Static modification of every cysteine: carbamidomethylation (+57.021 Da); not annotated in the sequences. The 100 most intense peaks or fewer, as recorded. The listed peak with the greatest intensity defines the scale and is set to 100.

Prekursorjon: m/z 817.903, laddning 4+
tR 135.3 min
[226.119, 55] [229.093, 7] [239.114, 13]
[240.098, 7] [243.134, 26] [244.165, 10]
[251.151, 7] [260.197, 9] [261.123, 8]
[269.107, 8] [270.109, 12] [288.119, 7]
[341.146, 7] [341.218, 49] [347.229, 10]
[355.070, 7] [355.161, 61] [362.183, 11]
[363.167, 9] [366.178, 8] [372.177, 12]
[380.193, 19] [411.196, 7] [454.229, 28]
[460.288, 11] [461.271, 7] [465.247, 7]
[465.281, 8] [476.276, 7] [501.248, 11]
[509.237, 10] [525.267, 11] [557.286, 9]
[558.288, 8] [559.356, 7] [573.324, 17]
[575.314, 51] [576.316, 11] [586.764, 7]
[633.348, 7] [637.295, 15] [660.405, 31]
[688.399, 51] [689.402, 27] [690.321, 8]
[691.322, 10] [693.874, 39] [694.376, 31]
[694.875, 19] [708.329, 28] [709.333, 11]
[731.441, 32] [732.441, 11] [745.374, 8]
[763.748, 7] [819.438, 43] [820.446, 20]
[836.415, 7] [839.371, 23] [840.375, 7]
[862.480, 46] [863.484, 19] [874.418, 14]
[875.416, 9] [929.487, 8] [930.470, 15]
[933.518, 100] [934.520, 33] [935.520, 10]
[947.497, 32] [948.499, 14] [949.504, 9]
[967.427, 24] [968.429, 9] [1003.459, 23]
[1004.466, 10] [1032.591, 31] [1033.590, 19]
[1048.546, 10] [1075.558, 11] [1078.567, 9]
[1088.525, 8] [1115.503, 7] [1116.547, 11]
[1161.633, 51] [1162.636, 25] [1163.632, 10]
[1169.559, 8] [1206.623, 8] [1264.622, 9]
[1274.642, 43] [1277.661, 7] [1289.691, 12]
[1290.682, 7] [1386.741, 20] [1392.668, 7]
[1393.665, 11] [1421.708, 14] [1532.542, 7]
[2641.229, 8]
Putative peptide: ELHEQAMQFGQLLTHLDTTQQMINNSLK
Confidence in the match: 90%
Molecular formula: C140H226N40O46S2; Calculated monoisotopic mass: 3267.6016 Da; Cleavages seen: 16 of 27
Peak annotations: 243.134 (b2), 260.197 (y2), 347.229 (y3), 362.183 (b3-H2O), 366.178 (int(HLD)), 380.193 (b3), 461.271 (y4), 465.247 (y8-H2O^2+), 465.281 (int(LLTH)), 501.248 (int(QQMI)), 509.237 (b4), 575.314 (y5), 576.316 (y5 iso1), 637.295 (b5), 688.399 (y6), 689.402 (y6 iso1), 690.321 (b6-H2O), 708.329 (b6), 709.333 (b6 iso1), 839.371 (b7), 840.375 (b7 iso1), 929.487 (y8-H2O), 930.470 (y8-NH3), 947.497 (y8), 948.499 (y8 iso1), 949.504 (y8 iso2), 967.427 (b8), 968.429 (b8 iso1), 1075.558 (y9), 1088.525 (b19-H2O^2+), 1206.623 (y21-H2O^2+), 1277.661 (y11), 1392.668 (y12), 1393.665 (y12 iso1)

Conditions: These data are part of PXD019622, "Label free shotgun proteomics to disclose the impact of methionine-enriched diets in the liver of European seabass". Taxonomy: Dicentrarchus labrax. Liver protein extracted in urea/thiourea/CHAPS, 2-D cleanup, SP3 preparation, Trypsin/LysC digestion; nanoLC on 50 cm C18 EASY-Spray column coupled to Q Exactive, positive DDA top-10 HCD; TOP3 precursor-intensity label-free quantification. Proteolysis: trypsin. Instrument used: Q Exactive.